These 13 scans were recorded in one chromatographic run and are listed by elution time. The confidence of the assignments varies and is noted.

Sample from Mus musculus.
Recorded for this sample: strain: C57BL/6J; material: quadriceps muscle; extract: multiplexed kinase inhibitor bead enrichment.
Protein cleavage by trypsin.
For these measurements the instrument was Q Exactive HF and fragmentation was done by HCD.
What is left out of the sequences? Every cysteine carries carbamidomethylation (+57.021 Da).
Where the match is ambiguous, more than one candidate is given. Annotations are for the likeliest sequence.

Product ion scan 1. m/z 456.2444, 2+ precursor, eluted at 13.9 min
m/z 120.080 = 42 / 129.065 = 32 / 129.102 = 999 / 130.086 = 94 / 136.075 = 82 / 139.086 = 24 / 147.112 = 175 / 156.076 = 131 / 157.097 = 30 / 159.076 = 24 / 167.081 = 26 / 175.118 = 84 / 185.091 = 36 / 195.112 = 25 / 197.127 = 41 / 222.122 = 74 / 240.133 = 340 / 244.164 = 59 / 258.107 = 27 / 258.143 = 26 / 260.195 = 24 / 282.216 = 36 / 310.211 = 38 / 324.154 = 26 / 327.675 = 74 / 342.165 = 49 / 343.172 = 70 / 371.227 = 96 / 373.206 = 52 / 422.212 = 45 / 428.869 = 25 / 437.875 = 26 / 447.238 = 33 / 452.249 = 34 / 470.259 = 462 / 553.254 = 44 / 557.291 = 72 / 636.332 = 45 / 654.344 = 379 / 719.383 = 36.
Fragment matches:
- y_1 +K, 147.112
- y_3 +PE, 373.206
- y_4 +P, 470.259
- y_5 +S, 557.291
- y_6 +P, 654.344
- y_6^2, 327.675
- b_2 +EK, 258.143
- b_6, 636.332
- y_1-H2O, 129.102
- y_1-NH3, 130.086
- y_4-H2O, 452.249
- b_2-H2O, 240.133
- prec-H2O^2, 447.238
- internal PS-CO, 157.097
- internal PS-H2O, 167.081
- internal PS, 185.091
- internal PP, 195.112
- internal PPE, 324.154
Candidate sequences:
- EKPSPPEK, probability 0.99
Theoretical neutral mass: 910.4760 Da; Intensity explained: 73%; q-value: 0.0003; Observed mass: 910.474 Da

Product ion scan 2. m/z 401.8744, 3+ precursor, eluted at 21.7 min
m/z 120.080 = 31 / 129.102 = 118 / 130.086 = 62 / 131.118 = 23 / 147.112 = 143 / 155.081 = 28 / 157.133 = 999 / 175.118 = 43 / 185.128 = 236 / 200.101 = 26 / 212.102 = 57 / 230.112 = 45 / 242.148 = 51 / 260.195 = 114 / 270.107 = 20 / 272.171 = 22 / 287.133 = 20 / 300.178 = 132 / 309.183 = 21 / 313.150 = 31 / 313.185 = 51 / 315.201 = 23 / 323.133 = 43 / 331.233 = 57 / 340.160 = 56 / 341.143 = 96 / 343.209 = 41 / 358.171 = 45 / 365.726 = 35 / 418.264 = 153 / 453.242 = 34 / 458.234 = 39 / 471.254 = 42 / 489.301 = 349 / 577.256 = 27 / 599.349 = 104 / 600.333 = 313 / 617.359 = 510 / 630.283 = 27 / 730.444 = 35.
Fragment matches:
- y_1 +R, 175.118
- y_2 +P, 272.171
- y_3 +A, 343.209
- y_4 +D, 458.234
- y_5^2 +D, 287.133
- y_6 +G, 630.283
- immonium F, 120.080
Candidate sequences:
- VKAGFAGDDAPR, probability 0.90
Theoretical neutral mass: 1202.6044 Da; Intensity explained: 5%; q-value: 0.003; Observed mass: 1202.601 Da

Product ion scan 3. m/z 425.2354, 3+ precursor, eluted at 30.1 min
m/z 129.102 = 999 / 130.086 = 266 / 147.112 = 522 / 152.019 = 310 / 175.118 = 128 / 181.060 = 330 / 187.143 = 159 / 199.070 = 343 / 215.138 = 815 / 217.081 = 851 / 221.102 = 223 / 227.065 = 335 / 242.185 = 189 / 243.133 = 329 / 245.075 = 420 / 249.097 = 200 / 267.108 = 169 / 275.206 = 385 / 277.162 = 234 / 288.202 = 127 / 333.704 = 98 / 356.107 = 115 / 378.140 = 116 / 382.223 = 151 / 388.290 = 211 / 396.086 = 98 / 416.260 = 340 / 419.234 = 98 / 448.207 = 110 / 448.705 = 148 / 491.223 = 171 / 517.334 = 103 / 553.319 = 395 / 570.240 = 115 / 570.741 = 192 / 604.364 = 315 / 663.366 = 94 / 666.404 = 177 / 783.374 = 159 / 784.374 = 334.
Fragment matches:
- y_1 +R, 175.118
- y_2 +L, 288.202
- y_3 +Q, 416.260
- y_4 +H, 553.319
- y_4^2, 277.162
- y_5 +L, 666.404
- y_5^2, 333.704
- y_9^3, 382.223
- b_2 +EH, 267.108
- b_2-H2O, 249.097
- b_3-H2O, 378.140
- b_4-H2O, 491.223
- prec-H2O^3, 419.234
Candidate sequences:
- EHELVLHQLR, probability 0.99
Theoretical neutral mass: 1272.6939 Da; Intensity explained: 22%; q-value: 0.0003; Observed mass: 1272.684 Da

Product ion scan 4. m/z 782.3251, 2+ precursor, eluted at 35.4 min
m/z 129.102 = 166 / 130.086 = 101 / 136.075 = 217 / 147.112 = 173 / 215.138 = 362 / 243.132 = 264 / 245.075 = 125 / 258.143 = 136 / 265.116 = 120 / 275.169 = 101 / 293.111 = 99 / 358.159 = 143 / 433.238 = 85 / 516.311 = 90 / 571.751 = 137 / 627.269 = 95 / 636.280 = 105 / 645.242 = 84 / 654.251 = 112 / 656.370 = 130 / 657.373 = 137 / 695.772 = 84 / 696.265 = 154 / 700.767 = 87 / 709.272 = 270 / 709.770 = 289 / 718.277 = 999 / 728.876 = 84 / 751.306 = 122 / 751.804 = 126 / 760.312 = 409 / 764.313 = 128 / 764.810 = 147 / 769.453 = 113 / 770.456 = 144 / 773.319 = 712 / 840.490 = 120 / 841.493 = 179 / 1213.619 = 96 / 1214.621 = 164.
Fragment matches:
- y_1 +K, 147.112
- y_2 +Q, 275.169
- y_4 +AS, 433.238
- y_10^2, 571.751
- b_2 +YE, 293.111
- y_1-H2O, 129.102
- y_1-NH3, 130.086
- y_2-NH3, 258.143
- y_11-H2O^2, 627.269
- a_2, 265.116
- prec-H2O^2, 773.319
- immonium Y, 136.075
Candidate sequences:
- YEETQAELEASQK + a calcium ion in place of two protons (+37.947 Da) (site open), probability 0.40
Observed mass: 1562.636 Da

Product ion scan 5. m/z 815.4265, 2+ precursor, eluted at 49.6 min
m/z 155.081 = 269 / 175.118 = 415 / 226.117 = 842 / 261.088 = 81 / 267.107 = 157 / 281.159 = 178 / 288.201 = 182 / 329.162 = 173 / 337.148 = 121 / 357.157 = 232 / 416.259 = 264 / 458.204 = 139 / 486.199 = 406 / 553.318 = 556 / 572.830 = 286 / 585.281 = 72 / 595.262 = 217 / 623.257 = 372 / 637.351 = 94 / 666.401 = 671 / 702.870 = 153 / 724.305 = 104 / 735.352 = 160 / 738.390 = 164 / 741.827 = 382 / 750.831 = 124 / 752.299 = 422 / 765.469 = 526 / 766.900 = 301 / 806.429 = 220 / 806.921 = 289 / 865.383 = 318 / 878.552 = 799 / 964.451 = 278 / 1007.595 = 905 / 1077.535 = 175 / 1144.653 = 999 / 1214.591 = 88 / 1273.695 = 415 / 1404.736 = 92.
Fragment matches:
- y_1 +R, 175.118
- y_2 +L, 288.201
- y_3 +Q, 416.259
- y_4 +H, 553.318
- y_5 +L, 666.401
- y_6 +V, 765.469
- y_7 +L, 878.552
- y_8 +E, 1007.595
- y_9 +H, 1144.653
- y_9^2, 572.830
- y_10 +E, 1273.695
- y_10^2, 637.351
- y_11 +M, 1404.736
- y_11^2, 702.870
- y_12^2 +A, 738.390
- y_13^2 +G, 766.900
- b_2 +PG, 155.081
- b_3 +A, 226.117
- b_4 +M, 357.157
- b_5 +E, 486.199
- b_6 +H, 623.257
- b_7 +E, 752.299
- b_8 +L, 865.383
- b_9 +V, 964.451
- b_10 +L, 1077.535
- b_11 +H, 1214.591
- a_4, 329.162
- a_5, 458.204
- a_6, 595.262
- a_7, 724.305
- internal ME, 261.088
- internal EH, 267.107
Candidate sequences:
- PGAMEHELVLHQLR, probability 0.99
Theoretical neutral mass: 1628.8457 Da; Intensity explained: 88%; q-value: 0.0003; Observed mass: 1628.838 Da

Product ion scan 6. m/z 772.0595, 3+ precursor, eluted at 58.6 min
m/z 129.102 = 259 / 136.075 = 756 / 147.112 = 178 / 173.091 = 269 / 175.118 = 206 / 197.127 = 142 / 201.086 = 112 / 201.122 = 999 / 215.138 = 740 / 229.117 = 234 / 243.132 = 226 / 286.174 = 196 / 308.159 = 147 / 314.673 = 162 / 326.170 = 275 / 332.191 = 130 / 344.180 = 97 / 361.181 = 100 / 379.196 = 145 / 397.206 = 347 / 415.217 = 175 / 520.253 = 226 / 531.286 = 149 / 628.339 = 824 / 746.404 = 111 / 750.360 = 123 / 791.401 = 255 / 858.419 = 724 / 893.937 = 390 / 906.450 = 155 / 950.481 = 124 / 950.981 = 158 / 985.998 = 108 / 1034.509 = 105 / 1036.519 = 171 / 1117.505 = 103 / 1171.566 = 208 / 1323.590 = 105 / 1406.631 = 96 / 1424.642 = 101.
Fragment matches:
- y_1 +K, 147.112
- y_3 +GQ, 332.191
- y_5 +GM, 520.253
- y_7 +MV, 750.360
- y_9 +GV, 906.450
- y_10 +Q, 1034.509
- y_11 +H, 1171.566
- y_18^2, 985.998
- y_1-H2O, 129.102
Candidate sequences:
- VFPSM[+15.9949]VGRPRHQGVMVGMGQK, probability 0.55
- VFPSMVGRP[+15.9949]RHQGVMVGMGQK, probability 0.25
Too few site-determining ions to place the modification firmly.
Observed mass: 2313.157 Da

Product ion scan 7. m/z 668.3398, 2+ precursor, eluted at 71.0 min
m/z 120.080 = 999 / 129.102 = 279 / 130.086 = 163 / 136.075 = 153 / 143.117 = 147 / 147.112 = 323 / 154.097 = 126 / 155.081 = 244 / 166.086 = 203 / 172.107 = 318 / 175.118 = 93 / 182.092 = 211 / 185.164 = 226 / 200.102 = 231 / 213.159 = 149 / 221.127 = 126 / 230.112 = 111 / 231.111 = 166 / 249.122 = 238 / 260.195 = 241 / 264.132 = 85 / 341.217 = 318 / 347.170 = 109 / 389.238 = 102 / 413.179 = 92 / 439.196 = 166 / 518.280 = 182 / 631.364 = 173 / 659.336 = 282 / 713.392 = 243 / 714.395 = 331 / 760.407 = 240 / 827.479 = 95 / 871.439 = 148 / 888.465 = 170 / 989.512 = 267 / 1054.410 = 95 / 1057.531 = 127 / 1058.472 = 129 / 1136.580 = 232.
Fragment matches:
- y_1 +K, 147.112
- y_2 +L, 260.195
- y_3 +E, 389.238
- y_4 +E, 518.280
- y_5 +I, 631.364
- y_6 +Q[+0.9840], 760.407
- y_7 +Q, 888.465
- y_8 +T, 989.512
- y_9 +F, 1136.580
- b_2 +QA, 200.102
- b_3 +F, 347.170
- y_1-H2O, 129.102
- y_1-NH3, 130.086
- y_7-NH3, 871.439
- b_2-H2O, 182.092
- b_9-H2O, 1058.472
- a_2, 172.107
- prec-H2O^2, 659.336
- internal FT-CO, 221.127
- internal TQ, 230.112
- internal FT-H2O, 231.111
- internal FT, 249.122
- immonium F, 120.080
Candidate sequences:
- QAFTQQ[+0.9840]IEELK, probability 0.98
Theoretical neutral mass: 1334.6718 Da; Intensity explained: 65%; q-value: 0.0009; Observed mass: 1334.665 Da

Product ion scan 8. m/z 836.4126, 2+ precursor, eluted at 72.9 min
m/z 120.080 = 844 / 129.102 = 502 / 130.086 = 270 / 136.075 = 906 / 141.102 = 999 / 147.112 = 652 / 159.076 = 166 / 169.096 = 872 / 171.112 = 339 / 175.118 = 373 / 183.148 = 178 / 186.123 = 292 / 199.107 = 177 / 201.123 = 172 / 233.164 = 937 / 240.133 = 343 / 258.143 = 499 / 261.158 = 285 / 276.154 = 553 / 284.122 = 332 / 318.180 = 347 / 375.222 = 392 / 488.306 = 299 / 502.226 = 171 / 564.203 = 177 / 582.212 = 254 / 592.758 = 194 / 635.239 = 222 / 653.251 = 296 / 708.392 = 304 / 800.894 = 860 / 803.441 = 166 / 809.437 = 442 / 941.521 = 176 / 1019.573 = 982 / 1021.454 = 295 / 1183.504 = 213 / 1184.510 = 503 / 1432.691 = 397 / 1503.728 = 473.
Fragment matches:
- y_1 +K, 147.112
- y_2 +E, 276.154
- y_3 +V, 375.222
- y_4 +L, 488.306
- y_6 +GY, 708.392
- y_7 +T, 809.437
- y_9 +PI, 1019.573
- y_14, 1432.691
- y_15 +A, 1503.728
- y_16^2 +P, 800.894
- b_2 +AP, 169.096
- b_3 +A, 240.133
- b_8, 653.251
- b_12, 1021.454
- b_13 +Y, 1184.510
- y_1-H2O, 129.102
- y_1-NH3, 130.086
- y_2-H2O, 258.143
- b_8-H2O, 635.239
- a_2, 141.102
- internal TG, 159.076
- internal PAD, 284.122
- immonium Y, 136.075
Candidate sequences:
- APADD[-18.0106]GGSPITGYLVEK, probability 0.35
- APAD[-18.0106]DGGSPITGYLVEK, probability 0.35
- APADDGGS[-18.0106]PITGYLVEK, probability 0.10
Too few site-determining ions to place the modification firmly.
Observed mass: 1670.811 Da

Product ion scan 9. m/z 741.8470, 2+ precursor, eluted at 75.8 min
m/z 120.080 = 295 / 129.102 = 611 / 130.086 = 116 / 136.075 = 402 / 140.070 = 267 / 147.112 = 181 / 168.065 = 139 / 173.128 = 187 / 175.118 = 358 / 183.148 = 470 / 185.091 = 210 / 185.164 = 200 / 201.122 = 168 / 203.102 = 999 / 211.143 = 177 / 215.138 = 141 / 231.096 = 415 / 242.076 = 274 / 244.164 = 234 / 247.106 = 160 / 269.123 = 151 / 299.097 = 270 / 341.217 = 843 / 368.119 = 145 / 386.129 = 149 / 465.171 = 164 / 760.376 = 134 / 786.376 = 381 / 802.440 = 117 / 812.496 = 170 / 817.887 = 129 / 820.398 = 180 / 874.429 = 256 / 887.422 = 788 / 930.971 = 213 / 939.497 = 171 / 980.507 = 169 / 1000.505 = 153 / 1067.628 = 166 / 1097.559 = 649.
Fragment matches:
- y_1 +R, 175.118
- y_6, 786.376
- y_7 +T, 887.422
- y_8 +I, 1000.505
- y_9 +P, 1097.559
- b_3 +SD[-18.0106]G, 242.076
- b_4 +G, 299.097
- b_5 +S, 386.129
- b_5-H2O, 368.119
- b_6-H2O, 465.171
- immonium Y, 136.075
Candidate sequences:
- SD[-18.0106]GGSPITGYYVER, probability 0.60
- S[-18.0106]DGGSPITGYYVER, probability 0.25
Too few site-determining ions to place the modification firmly.
Observed mass: 1481.679 Da

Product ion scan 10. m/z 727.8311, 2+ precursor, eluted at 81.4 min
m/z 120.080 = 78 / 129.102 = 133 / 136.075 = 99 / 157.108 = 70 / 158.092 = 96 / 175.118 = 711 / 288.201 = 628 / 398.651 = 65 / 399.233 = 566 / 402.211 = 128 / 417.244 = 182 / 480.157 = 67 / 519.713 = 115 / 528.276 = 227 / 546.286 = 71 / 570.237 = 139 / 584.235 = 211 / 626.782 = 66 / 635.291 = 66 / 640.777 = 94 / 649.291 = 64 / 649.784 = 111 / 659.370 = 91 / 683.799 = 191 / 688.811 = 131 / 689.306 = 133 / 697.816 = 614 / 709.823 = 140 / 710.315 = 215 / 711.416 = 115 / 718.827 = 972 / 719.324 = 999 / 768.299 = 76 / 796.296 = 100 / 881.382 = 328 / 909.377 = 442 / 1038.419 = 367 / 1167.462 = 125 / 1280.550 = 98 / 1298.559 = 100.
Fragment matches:
- y_1 +R, 175.118
- y_2 +L, 288.201
- y_3 +E, 417.244
- y_4 +E, 546.286
- y_5 +I, 659.370
- y_10^2, 635.291
- b_7, 796.296
- b_8 +I, 909.377
- b_9 +E, 1038.419
- b_10 +E, 1167.462
- b_11 +L, 1280.550
- y_1-H2O, 157.108
- y_3-H2O, 399.233
- y_4-H2O, 528.276
- y_9-NH3^2, 570.237
- y_10-NH3^2, 626.782
- y_11-NH3^2, 683.799
- a_2, 158.092
- a_7, 768.299
- a_8, 881.382
- prec-H2O^2, 718.827
- prec-NH3^2, 719.324
Candidate sequences:
- ANLMQAEIEELR with a calcium ion in place of two protons (+37.947 Da) (unlocalised), probability 0.90
Observed mass: 1453.648 Da

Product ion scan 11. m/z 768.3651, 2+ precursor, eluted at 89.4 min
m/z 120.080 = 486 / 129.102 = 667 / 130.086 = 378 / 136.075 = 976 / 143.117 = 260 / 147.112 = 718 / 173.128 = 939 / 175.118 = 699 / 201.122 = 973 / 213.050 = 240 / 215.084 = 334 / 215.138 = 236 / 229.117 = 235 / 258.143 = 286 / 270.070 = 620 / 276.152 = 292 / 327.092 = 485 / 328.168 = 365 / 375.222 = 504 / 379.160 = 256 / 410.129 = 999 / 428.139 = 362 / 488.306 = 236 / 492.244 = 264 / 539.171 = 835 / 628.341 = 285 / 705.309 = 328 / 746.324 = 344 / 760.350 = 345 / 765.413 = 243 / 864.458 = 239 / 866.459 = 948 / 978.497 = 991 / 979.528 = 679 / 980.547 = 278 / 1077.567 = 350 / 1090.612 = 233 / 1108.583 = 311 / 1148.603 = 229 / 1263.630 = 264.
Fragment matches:
- y_1 +K, 147.112
- y_2 +E, 276.152
- y_3 +V, 375.222
- y_4 +I, 488.306
- y_6 +NY, 765.413
- y_7 +T, 866.459
- y_9 +EI, 1108.583
- b_2 +D[-18.0106]D, 213.050
- b_3 +G, 270.070
- b_4 +G, 327.092
- b_5 +T, 428.139
- y_1-H2O, 129.102
- y_1-NH3, 130.086
- y_2-H2O, 258.143
- b_5-H2O, 410.129
- b_6-H2O, 539.171
- internal VE-CO, 201.122
- internal IT, 215.138
- internal VE, 229.117
- internal TNY, 379.160
- internal ITNY, 492.244
- immonium Y, 136.075
Candidate sequences:
- D[-18.0106]DGGTEITNYIVEK, probability 0.45
- DD[-18.0106]GGTEITNYIVEK, probability 0.45
Too few site-determining ions to place the modification firmly.
Observed mass: 1534.716 Da

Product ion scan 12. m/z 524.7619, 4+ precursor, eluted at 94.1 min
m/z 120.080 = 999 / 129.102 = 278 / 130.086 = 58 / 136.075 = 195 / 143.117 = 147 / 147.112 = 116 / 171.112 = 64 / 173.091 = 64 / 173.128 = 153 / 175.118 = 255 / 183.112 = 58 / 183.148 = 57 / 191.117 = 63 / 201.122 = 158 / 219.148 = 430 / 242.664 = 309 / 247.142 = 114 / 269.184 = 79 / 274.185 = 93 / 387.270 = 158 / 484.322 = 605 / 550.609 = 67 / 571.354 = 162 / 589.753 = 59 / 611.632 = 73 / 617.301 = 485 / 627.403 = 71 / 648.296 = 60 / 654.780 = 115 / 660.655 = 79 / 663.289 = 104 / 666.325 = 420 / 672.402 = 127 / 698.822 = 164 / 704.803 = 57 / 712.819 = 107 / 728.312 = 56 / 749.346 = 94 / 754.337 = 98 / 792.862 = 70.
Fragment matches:
- y_1 +R, 175.118
- y_2 +V, 274.185
- y_3 +L, 387.270
- y_4 +P, 484.322
- y_4^2, 242.664
- y_5 +S, 571.354
- y_6 +T, 672.402
- b_2 +VF, 247.142
- a_2, 219.148
- internal GL-CO, 143.117
- internal GL, 171.112
- internal LS-CO, 173.128
- internal LS-H2O, 183.112
- internal LS, 201.122
- immonium F, 120.080
Candidate sequences:
- VFAENAAGLSLPSETSPLVR plus a calcium ion in place of two protons (+37.947 Da), site not determined, probability 0.40
Observed mass: 2095.018 Da

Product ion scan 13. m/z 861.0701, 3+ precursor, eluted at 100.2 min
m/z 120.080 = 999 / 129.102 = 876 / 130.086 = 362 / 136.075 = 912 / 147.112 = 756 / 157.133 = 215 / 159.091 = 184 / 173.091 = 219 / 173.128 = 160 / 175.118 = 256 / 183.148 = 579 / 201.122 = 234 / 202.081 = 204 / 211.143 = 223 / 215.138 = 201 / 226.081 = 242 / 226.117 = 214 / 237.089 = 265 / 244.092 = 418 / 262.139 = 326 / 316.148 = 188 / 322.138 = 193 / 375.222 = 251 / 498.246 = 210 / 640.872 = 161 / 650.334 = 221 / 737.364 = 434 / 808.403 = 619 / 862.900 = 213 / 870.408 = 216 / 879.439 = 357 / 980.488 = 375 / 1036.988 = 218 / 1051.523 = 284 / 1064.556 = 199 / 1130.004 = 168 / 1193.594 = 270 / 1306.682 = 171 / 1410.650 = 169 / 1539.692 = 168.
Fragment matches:
- y_1 +K, 147.112
- y_11, 1410.650
- y_12 +E, 1539.692
- y_17^2, 1036.988
- y_1-H2O, 129.102
- y_1-NH3, 130.086
- internal GGS, 202.081
- internal TGY, 322.138
- immonium Y, 136.075
- immonium W, 159.091
Candidate sequences:
- D[-18.0106]GGSPITGYLVEYQEEGDKDWIK, probability 0.25
- DGGS[-18.0106]PITGYLVEYQEEGDKDWIK, probability 0.10
Too few site-determining ions to place the modification firmly.
Observed mass: 2580.188 Da